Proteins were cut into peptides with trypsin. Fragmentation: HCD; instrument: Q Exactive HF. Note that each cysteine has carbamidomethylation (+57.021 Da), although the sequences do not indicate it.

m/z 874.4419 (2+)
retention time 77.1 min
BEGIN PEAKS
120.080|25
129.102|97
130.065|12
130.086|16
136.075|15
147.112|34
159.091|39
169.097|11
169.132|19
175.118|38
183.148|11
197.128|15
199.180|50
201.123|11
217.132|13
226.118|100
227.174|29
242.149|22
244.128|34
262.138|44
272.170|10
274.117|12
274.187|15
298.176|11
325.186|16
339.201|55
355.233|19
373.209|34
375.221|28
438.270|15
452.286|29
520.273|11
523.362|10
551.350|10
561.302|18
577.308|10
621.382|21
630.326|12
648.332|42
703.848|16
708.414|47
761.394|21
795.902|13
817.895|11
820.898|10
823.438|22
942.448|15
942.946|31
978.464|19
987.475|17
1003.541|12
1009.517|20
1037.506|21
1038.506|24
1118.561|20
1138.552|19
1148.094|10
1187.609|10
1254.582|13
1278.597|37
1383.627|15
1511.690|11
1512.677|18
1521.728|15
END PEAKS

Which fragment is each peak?
147.112 = y1+ +K; 262.138 = y2+ +D; 375.221 = y3+ +L; 561.302 = y4+ +W; 648.332 = y5+ +S; 1003.541 = y8+ +EII; 1118.561 = y9+ +N[Deamidated]; 1278.597 = y10+ +C; 703.848 = y11++ +K; 1521.728 = y12+ +D; 227.174 = b2+ +IL; 630.326 = b5+ +DKC; 987.475 = b8+ +N[Deamidated]EI; 129.102 = y1-H2O+; 130.086 = y1-NH3+; 244.128 = y2-H2O+; 452.286 = b4-H2O+; 199.180 = a2+; 159.091 = imm. W

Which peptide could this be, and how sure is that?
{"ILDKCN[Deamidated]EIISWLDK": 0.99}